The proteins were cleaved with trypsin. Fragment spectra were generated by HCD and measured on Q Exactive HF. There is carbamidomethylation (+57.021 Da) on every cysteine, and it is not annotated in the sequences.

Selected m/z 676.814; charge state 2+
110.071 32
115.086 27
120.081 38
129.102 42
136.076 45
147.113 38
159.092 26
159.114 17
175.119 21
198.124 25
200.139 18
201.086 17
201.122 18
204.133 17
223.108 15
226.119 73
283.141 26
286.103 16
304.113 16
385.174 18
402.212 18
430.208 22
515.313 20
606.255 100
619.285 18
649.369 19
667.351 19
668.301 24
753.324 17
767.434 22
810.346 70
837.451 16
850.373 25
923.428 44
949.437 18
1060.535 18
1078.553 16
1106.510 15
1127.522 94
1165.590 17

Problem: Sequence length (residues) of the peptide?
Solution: A total of 12 residues.

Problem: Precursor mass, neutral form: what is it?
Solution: 1351.613 Da, where the mass equals 2 times (m/z − 1.00728).

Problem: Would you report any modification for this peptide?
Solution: No modifications to list.

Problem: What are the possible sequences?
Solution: PQGFLGFPCSDK
Confidence: 90%

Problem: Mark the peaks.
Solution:
120.081 imm. F
129.102 y1-H2O
147.113 y1
198.124 a2
226.119 b2
283.141 b3
402.212 a4
430.208 b4
606.255 y5
619.285 y11-H2O++
668.301 prec-NH3++
753.324 y6
810.346 y7
923.428 y8
1127.522 y10

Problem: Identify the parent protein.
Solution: Triacylglycerol lipase (SMAX5B_008514, A0A2U9CD14), residues 293 to 304 (not unique: other genes encoding it, 2).

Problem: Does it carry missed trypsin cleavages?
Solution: Missed cleavages: none.